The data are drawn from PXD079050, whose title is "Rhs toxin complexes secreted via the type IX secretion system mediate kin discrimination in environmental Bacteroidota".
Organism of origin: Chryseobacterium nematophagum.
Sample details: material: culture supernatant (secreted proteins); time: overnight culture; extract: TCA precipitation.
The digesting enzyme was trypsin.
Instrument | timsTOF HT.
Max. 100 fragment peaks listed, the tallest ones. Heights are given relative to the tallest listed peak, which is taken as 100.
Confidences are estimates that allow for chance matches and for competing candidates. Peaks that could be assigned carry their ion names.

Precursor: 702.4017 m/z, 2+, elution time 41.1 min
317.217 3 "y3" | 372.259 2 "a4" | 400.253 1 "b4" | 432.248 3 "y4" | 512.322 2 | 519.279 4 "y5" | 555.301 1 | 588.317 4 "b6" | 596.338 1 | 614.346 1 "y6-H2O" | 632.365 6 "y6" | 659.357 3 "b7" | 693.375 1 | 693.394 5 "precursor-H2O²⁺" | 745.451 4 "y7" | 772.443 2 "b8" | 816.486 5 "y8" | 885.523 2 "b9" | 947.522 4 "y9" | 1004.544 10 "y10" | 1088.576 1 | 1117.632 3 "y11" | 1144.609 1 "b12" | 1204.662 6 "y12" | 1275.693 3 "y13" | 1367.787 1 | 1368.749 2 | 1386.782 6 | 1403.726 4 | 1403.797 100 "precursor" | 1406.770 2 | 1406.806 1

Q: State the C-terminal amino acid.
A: Lysine, written K.

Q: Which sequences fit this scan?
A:
1. KASLGMAILSN(+0.98)GLK (0.98)

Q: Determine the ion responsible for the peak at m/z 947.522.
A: The peak at m/z 947.522 belongs to y9, i.e. the last 9 residues (MAILSNGLK), charge 1+.

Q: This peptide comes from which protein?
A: Uncharacterized protein (D1632_05550, A0A3M7LFU7), residues 41 to 54.

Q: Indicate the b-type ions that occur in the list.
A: b4, b6, b7, b8, b9 and b12.